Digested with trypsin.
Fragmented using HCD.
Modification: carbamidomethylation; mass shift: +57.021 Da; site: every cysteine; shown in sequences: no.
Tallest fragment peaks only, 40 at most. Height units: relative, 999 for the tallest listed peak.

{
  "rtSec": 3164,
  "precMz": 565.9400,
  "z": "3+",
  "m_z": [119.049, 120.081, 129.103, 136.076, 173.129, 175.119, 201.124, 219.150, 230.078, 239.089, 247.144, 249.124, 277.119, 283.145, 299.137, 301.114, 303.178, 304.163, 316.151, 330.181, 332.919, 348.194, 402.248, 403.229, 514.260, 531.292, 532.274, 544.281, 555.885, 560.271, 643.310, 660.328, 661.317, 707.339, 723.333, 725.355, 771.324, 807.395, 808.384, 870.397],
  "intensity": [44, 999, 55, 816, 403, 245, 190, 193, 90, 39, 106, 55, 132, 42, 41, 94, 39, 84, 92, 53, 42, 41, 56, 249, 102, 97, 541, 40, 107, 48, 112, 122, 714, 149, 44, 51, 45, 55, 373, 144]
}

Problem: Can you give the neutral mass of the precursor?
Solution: Evaluating 3 × (m/z − 1.00728) gives 1694.798 Da.

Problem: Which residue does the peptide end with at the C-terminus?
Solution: R (arginine).

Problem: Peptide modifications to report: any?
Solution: Yes. Reportable: deamidation on Q12.

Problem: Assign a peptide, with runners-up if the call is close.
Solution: VFTVDYYFEEVQ[+0.9840]R
Posterior probability: 90%
Alternatives: -

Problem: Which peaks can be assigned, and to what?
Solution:
ion	m/z
immonium F	120.08
immonium Y	136.08
internal TV-CO	173.13
y1	175.12
internal TV	201.12
a2	219.15
b2	247.14
internal FT	249.12
internal FE	277.12
y2	304.16
internal TVD	316.15
b3-H2O	330.18
b3	348.19
y3	403.23
y4-H2O	514.26
y4	532.27
b5-H2O	544.28
y5-H2O	643.31
y5	661.32
b6-H2O	707.34
b6	725.36
y6	808.38
b7-H2O	870.40

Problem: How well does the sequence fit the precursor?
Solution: By calculation the m/z is 565.9349, which means an error of +9.1 ppm.